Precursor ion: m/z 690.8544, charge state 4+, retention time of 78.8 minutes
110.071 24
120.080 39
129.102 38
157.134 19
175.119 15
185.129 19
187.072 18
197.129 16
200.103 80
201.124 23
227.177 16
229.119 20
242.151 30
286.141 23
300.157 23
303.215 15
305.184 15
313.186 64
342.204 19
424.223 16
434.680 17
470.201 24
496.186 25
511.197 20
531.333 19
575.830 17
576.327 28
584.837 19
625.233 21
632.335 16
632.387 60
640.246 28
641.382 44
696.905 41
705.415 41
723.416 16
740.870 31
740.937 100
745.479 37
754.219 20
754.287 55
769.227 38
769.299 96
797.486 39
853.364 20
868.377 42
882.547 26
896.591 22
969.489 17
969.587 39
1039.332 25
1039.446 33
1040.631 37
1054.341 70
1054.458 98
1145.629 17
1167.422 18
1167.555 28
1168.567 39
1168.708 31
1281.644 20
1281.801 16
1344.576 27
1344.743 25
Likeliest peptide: (carb)-SNHEEEVADLLAQIQASHITVERK
ID confidence: tentative
Fragment ions:
mz,ion
110.071,Imm-H
303.215,y2
434.680,b7++
470.201,b8++
511.197,b4
531.333,y4
575.830,y10-H2O++
584.837,y10++
632.387,y5
640.246,b5
641.382,y11++

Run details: This one is from Homo sapiens. The sample: clinical group: histologically normal; time: adult; material: frontal cortex; extract: basic reversed-phase peptide fractionation; method: basic reversed-phase fractionation, LTQ Orbitrap Elite; fraction: 13. Digestion of the proteins employed trypsin. Precursor fragmentation: HCD.